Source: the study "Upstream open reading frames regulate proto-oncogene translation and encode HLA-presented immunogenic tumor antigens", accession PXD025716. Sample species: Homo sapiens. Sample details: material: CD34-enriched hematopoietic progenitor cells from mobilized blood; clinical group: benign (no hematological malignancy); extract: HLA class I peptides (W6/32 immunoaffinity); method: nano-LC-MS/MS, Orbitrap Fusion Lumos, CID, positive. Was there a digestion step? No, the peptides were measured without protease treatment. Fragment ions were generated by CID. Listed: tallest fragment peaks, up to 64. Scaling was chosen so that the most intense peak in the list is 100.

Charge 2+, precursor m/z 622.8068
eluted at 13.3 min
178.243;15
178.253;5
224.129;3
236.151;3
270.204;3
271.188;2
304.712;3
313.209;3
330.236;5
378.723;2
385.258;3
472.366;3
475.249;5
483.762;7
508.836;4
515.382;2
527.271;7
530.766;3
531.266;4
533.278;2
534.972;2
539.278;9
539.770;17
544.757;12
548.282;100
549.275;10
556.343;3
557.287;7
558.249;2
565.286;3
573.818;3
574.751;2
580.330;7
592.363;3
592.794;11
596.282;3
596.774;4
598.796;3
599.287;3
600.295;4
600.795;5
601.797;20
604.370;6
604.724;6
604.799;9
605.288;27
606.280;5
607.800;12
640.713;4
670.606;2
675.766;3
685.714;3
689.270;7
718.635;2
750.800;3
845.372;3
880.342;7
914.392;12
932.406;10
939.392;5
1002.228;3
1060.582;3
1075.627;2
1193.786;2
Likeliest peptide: RRSRHSWEM, almost certain
Modified residues: none
Elemental formula: C51H81N21O14S
Mass error: -0.2 ppm
Backbone bonds with an ion: 6 of 8
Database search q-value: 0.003
Protein: NKG2-D type II integral membrane protein (KLRK1, P26718)
Location: 7-15
Taxon: Homo sapiens
Annotation: b2 = 313.209, b7-NH3(2+) = 475.249, b7(2+) = 483.762, b8-H2O(2+) = 539.278, b8-NH3(2+) = 539.770, y8(2+) = 544.757, b8(2+) = 548.282, b4 = 556.343, y5 = 689.270, y6 = 845.372, y7-H2O = 914.392, y7 = 932.406